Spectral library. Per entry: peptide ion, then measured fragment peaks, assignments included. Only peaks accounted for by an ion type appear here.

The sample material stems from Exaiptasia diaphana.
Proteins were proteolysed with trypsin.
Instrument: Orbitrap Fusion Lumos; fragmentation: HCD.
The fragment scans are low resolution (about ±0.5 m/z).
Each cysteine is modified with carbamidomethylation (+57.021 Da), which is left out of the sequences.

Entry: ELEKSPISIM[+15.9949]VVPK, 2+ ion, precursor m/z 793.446
129.1 77 y1-H2O
147.1 25 y1
215.2 34 a2
225.2 15 b2-H2O
243.2 24 b2
244.2 100 y2
343.3 13 y3
372.2 14 b3
482.4 9 b4-H2O
500.3 13 b4
569.3 20 b5-H2O
587.4 21 b5
589.4 11 y5
666.4 9 b6-H2O
779.5 10 b7-H2O
784.7 16 parent-H2O^2+
797.5 10 b7
866.5 13 b8-H2O
884.5 11 b8
999.6 31 y9
1000.7 23 y9 isotope
1086.7 23 y10
1087.7 16 y10 isotope
Confidence: 99%

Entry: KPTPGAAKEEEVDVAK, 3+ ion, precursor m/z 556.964
129.1 77 y1-H2O
147.1 32 y1
209.2 11 b2-NH3
218.2 19 y2
226.2 32 b2
317.3 17 y3
327.2 8 b3
505.5 12 b10^2+
531.5 10 y5
559.5 8 y10^2+
606.4 8 b7-NH3
623.5 19 y12^2+ or b7
660.4 12 y6
672.1 100 y13^2+
722.7 24 y14^2+
771.2 46 y15^2+
789.4 20 y7
790.4 8 y7 isotope
918.5 20 y8
919.5 8 y8 isotope
Confidence: 99%

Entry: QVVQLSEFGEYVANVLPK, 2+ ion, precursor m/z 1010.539
120.2 44 immonium F
129.2 38 y1-H2O
136.2 50 immonium Y
147.1 27 y1
200.2 68 a2
211.2 23 b2-NH3
226.2 29 y2-H2O
228.2 98 b2
244.2 100 y2
309.3 25 b3-H2O
310.2 28 b3-NH3
327.3 52 b3
357.3 33 y3
437.3 37 b4-H2O
438.3 44 y4-H2O or b4-NH3
455.4 30 b4
551.4 31 b5-NH3
553.4 22 y5-NH3
570.4 29 y5
641.4 43 y6
766.5 24 b7-H2O
903.6 43 y8
1001.8 29 parent-H2O^2+
1015.6 28 y9-NH3
1089.6 45 y10
1090.6 26 y10 isotope
1236.7 33 y11
1452.8 32 y13
1453.8 23 y13 isotope
Confidence: 99%

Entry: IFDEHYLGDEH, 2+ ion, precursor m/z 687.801
110.3 29 immonium H
120.2 75 immonium F
136.1 98 immonium Y
156.1 100 y1
233.2 53 a2
261.1 27 b2
285.1 37 y2
358.4 55 b3-H2O or y6-H2O^2+
376.3 23 b3
400.2 23 y3
457.2 44 y4
570.4 57 y5
631.5 52 y10^2+
642.3 33 b5
733.4 54 y6
805.5 42 b6
870.5 36 y7
918.6 23 b7
1090.6 23 b9
1114.5 30 y9
Confidence: 99%

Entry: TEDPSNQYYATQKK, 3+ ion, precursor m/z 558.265
129.2 58 y1-H2O
136.1 61 immonium Y
147.2 27 y1
203.1 71 a2
213.1 17 b2-H2O
231.2 41 b2
257.2 14 y2-H2O
275.3 15 y2
346.1 19 b3
443.3 23 b4 or y11^3+
504.3 15 y4
512.3 11 b5-H2O
530.3 9 b5
550.2 33 b9^2+
572.5 11 y9^2+
575.4 22 y5
616.0 16 y10^2+
664.6 100 y11^2+
738.5 37 y6
739.5 19 y6 isotope
772.4 12 b7
901.6 25 y7
902.5 13 y7 isotope
1143.6 10 y9
Confidence: 99%

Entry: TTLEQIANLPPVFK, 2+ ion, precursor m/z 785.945
120.1 20 immonium F
129.1 19 y1-H2O
130.1 21 y1-NH3
147.1 16 y1
175.1 11 a2
185.1 18 b2-H2O
203.1 11 b2
294.2 23 y2
298.2 22 b3-H2O
316.1 8 b3
375.2 9 y3-H2O
427.3 9 b4-H2O
445.3 13 b4
472.3 6 y4-H2O
490.3 13 y4
555.4 13 b5-H2O
569.4 10 y5-H2O
573.4 7 b5
587.4 100 y5
588.4 34 y5 isotope
668.4 7 b6-H2O
700.5 11 y6
757.5 6 b7
814.6 17 y7
815.4 7 y7 isotope
885.6 34 y8
886.5 24 y8 isotope
998.6 20 y9
999.7 14 y9 isotope
1126.7 13 y10
1127.7 7 y10 isotope
Confidence: 99%